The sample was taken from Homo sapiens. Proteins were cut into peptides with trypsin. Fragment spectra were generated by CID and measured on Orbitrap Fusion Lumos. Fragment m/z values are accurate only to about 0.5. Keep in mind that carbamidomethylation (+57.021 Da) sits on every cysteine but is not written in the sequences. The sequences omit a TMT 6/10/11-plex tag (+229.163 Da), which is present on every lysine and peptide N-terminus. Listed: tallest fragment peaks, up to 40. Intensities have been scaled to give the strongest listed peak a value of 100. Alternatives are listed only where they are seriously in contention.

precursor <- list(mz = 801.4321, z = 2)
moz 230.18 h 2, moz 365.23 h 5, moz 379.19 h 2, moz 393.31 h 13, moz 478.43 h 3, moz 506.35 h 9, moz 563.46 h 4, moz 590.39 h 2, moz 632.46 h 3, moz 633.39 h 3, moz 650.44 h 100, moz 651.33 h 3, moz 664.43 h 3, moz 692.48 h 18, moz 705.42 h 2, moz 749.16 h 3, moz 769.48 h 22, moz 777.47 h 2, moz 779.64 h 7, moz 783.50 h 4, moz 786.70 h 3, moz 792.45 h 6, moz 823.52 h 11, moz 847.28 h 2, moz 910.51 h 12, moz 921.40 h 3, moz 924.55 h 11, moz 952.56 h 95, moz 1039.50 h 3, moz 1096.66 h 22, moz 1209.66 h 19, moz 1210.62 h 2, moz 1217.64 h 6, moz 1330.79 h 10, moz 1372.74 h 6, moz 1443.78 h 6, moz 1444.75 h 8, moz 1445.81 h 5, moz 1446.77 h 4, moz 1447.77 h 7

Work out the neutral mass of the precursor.
1600.850 Da, calculated as (m/z − 1.00728) × 2.

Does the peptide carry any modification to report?
No modification to report.

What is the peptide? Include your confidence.
YLGEMEPPALPR, 0.99

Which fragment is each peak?
365.23: a1
393.31: b1
478.43: a2
506.35: b2
563.46: b3
632.46: y6-H2O
633.39: y6-NH3
650.44: y6
651.33: y6 isotope
664.43: a4
692.48: b4
779.64: y7
792.45: parent-H2O++
823.52: b5
910.51: y8
924.55: a6
952.56: b6
1039.50: y9
1096.66: y10
1209.66: y11
1210.62: y11 isotope
1217.64: b9
1330.79: b10

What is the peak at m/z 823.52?
The ion at m/z 823.52 is b5, corresponding to the first 5 residues (YLGEM), charge 1+.

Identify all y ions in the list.
y6, y7, y8, y9, y10 and y11.

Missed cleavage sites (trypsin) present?
None were missed.

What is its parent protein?
Telomere length regulation protein TEL2 homolog (TELO2, Q9Y4R8), residues 38 to 49.